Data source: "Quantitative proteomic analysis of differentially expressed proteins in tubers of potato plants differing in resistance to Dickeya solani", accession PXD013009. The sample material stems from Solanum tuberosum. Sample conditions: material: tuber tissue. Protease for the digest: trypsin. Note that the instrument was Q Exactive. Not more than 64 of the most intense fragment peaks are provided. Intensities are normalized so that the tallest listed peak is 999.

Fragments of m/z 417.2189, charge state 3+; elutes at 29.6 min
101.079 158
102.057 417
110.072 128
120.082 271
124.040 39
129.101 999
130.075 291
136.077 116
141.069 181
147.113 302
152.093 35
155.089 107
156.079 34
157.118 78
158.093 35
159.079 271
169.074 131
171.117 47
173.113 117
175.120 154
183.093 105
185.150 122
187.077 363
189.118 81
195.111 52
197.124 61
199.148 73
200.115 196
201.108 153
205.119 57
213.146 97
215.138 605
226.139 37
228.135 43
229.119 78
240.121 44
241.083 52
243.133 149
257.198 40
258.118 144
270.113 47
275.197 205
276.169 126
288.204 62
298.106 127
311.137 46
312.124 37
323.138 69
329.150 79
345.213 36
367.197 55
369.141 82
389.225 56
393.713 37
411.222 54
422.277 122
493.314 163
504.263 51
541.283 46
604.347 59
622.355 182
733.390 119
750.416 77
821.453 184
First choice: LEGEAQEAFKK (prob. 99%)
Calculated monoisotopic mass: 1248.6350 Da
Error: -0.1 ppm
Matched intensity: 44%
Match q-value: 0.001
Stretches of unproven order: L1-E2, G3-E4, F9-K10
What each peak is:
m/z 102.057: E immonium
m/z 120.082: F immonium
m/z 129.101: y1-H2O
m/z 147.113: y1
m/z 215.138: a2
m/z 243.133: b2
m/z 257.198: y2-H2O
m/z 367.197: y6-NH3++
m/z 422.277: y3
m/z 493.314: y4
m/z 504.263: y9++
m/z 604.347: y5-H2O
m/z 622.355: y5
m/z 733.390: y6-NH3
m/z 750.416: y6
m/z 821.453: y7